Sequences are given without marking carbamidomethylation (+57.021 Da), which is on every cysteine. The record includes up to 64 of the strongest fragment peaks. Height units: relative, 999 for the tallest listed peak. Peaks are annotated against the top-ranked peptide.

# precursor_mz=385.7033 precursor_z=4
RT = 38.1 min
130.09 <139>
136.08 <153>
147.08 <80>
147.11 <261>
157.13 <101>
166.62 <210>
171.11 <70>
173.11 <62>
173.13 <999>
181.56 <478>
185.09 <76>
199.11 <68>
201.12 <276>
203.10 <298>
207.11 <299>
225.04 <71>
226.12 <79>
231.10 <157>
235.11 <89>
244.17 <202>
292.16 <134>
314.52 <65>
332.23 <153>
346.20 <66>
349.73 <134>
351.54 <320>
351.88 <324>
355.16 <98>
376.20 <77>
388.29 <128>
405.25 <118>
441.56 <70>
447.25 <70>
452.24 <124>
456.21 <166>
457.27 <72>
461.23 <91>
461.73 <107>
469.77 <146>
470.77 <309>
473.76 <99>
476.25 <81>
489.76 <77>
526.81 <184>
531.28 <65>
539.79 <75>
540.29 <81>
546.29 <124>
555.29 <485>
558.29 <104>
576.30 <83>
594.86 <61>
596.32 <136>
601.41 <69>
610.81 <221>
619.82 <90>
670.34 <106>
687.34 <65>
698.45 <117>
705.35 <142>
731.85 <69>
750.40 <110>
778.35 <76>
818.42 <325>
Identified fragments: y(1)+ 147.11, y(3)+ 332.23, y(3)++ 166.62, y(4)+ 447.25, y(5)+ 576.30, y(6)+ 705.35, y(7)+ 818.42, y(8)++ 473.76, y(9)++ 555.29, y(10)++ 619.82, y(11)++ 670.34, b(2)+ 201.12, y(1)-NH3+ 130.09, y(5)-H2O+ 558.29, y(6)-H2O+ 687.34, y(9)-H2O++ 546.29, y(10)-H2O++ 610.81, a(2)+ 173.13, internal-TE-CO 203.10, internal-TE 231.10, internal-YK 292.16, internal-YKI 405.25, Imm-Y 136.08
First choice: TVTEYKIEEDGKK
P(correct): 99%
Modified residues: none | Molecular formula: C67H110N16O25 | Precursor error: +0.8 ppm | Bonds covered: 10 of 12 | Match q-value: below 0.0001 | Neutral mass: 1538.784 Da

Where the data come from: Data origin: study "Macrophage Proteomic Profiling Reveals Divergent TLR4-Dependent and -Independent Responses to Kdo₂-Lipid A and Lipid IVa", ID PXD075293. The sample was obtained from Mus musculus. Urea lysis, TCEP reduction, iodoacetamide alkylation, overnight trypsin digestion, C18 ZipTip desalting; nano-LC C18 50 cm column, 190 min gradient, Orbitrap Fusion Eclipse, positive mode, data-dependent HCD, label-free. Conditions of this sample: strain: immortalized bone-marrow-derived macrophages (iBMDM); material: cells; genotype: wild type; treatment: Pam3CSK4 priming then transfected Kdo2-lipid A (double stimulation); time: 6 h priming then 24 h transfection. The digest was prepared with trypsin. Note that fragmentation was by HCD.